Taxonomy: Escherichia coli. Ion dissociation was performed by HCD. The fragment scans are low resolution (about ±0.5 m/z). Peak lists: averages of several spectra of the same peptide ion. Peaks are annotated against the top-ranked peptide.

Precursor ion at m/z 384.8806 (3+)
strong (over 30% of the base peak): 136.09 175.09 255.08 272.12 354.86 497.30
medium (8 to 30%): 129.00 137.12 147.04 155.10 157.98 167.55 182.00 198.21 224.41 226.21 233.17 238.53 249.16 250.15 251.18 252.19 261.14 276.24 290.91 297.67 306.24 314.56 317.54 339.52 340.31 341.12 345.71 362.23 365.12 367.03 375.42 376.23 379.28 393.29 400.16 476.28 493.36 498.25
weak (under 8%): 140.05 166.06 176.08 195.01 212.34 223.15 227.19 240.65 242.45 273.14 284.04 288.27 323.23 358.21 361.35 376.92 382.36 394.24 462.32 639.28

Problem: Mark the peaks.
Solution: {"Y immonium": 136.09, "y1": 175.09, "y4(2+)": 249.16, "y2-NH3": 255.08, "y2": 272.12, "b3-NH3": 362.23, "y3": 400.16, "b4": 493.36, "y4": 497.30, "y4+i": 498.25, "b5-NH3": 639.28}

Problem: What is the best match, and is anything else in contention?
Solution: KLHNYPQPR
Probability: 99%
Also possible: nothing close

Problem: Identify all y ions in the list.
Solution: y1, y2, y3 and y4.

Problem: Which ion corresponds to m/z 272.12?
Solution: The identity of the m/z 272.12 peak is y2: the last 2 residues (PR), charge 1+.

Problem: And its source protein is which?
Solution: Acyl-coenzyme A dehydrogenase (fadE, Q47146), residues 111 to 119.

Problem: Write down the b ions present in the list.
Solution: b4.